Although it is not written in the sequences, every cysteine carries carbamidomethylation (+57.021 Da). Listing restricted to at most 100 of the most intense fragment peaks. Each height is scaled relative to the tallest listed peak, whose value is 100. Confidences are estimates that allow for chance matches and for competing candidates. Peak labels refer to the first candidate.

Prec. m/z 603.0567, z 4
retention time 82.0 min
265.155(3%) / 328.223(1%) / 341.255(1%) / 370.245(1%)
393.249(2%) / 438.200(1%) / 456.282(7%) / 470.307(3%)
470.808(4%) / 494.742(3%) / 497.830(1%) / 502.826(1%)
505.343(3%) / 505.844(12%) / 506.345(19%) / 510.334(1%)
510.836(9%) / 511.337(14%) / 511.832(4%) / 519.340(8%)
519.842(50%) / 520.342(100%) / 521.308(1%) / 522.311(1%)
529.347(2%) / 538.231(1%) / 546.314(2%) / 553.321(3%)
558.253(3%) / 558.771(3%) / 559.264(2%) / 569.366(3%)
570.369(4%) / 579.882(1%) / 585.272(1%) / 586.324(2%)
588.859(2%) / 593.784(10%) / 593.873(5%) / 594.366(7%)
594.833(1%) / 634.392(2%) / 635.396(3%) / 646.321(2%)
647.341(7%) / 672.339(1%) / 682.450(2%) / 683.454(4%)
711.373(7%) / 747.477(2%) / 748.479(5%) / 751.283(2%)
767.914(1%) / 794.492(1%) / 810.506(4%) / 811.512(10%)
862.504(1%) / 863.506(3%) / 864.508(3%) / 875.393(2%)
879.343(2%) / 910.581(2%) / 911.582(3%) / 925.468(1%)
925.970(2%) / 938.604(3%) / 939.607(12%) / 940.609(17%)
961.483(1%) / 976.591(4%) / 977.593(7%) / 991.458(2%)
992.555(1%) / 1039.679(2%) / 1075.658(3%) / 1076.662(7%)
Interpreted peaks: 438.200 = b9++; 494.742 = b10++; 558.771 = b11++; 647.341 = y12++; 711.373 = y13++; 767.914 = y14++; 875.393 = b9; 925.468 = y17++; 925.970 = y17++ iso1
First choice: KGAM(ox)GVADELQGLLEGSKRADTF 0.60
Precursor neutral mass: 2408.198 Da

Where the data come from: Taxon: Chlamydomonas reinhardtii. Conditions of this sample: run type: fraction series; strain: UTEX 90; material: whole-cell native extract; treatment: DSSO crosslinking (0.5 mM, 1 hour); extract: size exclusion chromatography fraction of native extract; fraction: SEC fraction 14. Digestion enzyme: chymotrypsin. Fragmentation was carried out by CID, with Orbitrap Fusion Lumos as the instrument.